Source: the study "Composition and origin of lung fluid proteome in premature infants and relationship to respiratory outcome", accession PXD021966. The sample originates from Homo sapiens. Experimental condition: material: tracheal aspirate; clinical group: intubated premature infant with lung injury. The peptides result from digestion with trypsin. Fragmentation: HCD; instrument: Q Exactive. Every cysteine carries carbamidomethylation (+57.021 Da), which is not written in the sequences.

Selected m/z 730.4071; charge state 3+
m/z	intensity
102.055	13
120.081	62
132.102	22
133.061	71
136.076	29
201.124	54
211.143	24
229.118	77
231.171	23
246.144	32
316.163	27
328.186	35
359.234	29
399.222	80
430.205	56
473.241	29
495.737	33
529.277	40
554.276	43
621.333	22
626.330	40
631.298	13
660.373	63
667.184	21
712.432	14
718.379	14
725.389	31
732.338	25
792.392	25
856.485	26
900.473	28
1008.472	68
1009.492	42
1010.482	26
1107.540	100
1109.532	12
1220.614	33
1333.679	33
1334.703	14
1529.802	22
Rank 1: HIADLAGNSEVILPVPAFNVI
Est. probability: 90%
Modified residues: none; Bonds covered: 9 of 20; Precursor neutral mass: 2188.199 Da; Order not shown by the fragments: H1-A6, G7-N8, S9-E10, P14-V15, P16-N19
Ion assignments: y1 +I = 132.102, y2 +V = 231.171, y6 = 660.373, y8 +PV = 856.485, b6 = 621.333, b8 +GN = 792.392, b10 +SE = 1008.472, b11 +V = 1107.540, b11²⁺ = 554.276, b12 +I = 1220.614, b15 +LPV = 1529.802, y3-NH3 = 328.186, b10-H2O²⁺ = 495.737, int(PAF) = 316.163, int(PAFN) = 430.205, int(PAFNV) = 529.277, int(PVPAFN) = 626.330, imm(E) = 102.055, imm(F) = 120.081